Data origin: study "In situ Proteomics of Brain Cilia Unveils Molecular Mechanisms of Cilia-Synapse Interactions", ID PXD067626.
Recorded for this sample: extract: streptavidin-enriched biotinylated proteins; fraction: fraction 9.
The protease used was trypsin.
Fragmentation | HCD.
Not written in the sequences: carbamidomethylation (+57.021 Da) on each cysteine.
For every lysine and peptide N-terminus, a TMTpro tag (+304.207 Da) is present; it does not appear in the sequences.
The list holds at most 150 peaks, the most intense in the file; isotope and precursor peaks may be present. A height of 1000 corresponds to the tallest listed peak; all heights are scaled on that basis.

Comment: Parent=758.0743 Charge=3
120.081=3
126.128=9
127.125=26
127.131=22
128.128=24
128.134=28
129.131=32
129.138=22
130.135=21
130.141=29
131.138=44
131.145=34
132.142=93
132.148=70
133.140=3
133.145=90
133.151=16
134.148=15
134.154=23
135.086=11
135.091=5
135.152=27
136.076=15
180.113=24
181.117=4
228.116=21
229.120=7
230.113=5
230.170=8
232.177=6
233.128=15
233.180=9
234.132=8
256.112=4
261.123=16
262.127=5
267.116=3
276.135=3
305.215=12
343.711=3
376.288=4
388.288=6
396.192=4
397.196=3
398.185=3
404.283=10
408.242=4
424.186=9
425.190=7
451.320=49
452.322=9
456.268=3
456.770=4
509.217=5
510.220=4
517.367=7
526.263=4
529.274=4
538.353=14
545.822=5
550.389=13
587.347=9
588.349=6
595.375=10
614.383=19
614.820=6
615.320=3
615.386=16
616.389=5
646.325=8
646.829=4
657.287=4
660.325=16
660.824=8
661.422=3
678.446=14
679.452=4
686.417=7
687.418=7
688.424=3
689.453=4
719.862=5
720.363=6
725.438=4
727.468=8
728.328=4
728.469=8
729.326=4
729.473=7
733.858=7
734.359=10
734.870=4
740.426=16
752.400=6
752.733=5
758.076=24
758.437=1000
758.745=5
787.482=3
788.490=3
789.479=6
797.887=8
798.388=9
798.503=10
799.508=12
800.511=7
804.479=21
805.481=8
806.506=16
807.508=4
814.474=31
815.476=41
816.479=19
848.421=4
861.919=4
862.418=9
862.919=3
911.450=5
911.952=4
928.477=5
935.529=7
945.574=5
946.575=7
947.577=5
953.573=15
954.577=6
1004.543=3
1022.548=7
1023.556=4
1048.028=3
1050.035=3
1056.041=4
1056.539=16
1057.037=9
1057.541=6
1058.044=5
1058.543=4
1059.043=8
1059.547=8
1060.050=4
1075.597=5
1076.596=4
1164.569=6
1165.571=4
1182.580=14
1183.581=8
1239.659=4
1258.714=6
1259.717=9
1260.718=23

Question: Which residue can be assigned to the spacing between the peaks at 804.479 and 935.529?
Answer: Peak-to-peak difference 131.050; matches methionine (M), residue mass 131.040.

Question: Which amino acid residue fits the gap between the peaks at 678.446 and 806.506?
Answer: A residue mass of 128.059, that of glutamine (Q), matches the observed gap of 128.060.

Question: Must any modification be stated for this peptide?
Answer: No, none to report.

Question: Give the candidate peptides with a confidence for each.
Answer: VLATDMSCHFQQVK, 0.99

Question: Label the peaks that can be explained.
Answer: 120.081 imm(F), 126.128 tag reporter, 127.125 tag reporter, 127.131 tag reporter, 128.128 tag reporter, 128.134 tag reporter, 129.131 tag reporter, 129.138 tag reporter, 130.135 tag reporter, 130.141 tag reporter, 131.138 tag reporter, 131.145 tag reporter, 132.142 tag reporter, 132.148 tag reporter, 133.140 tag reporter, 133.145 tag reporter, 133.151 tag reporter, 134.148 tag reporter, 134.154 tag reporter, 135.152 tag reporter, 305.215 tag ion, 376.288 a1, 404.283 b1, 451.320 y1, 452.322 y1+i, 517.367 b2, 545.822 y6^2, 550.389 y2, 660.325 b9^2, 660.824 b9^2+i, 661.422 y3-NH3, 678.446 y3, 679.452 y3+i, 689.453 b4, 733.858 b10^2, 734.359 b10^2+i, 752.400 parent-NH3^3, 752.733 parent-NH3^3+i, 758.076 parent^3, 788.490 y4-H2O, 789.479 y4-NH3, 797.887 b11^2, 798.388 b11^2+i, 804.479 b5, 805.481 b5+i, 806.506 y4, 807.508 y4+i, 861.919 b12^2, 911.450 b13^2, 911.952 b13^2+i, 935.529 b6, 953.573 y5, 954.577 y5+i, 1004.543 b7-H2O, 1022.548 b7, 1023.556 b7+i, 1164.569 b8-H2O, 1165.571 b8-H2O+i, 1182.580 b8, 1183.581 b8+i

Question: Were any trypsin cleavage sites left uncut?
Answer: Zero missed sites.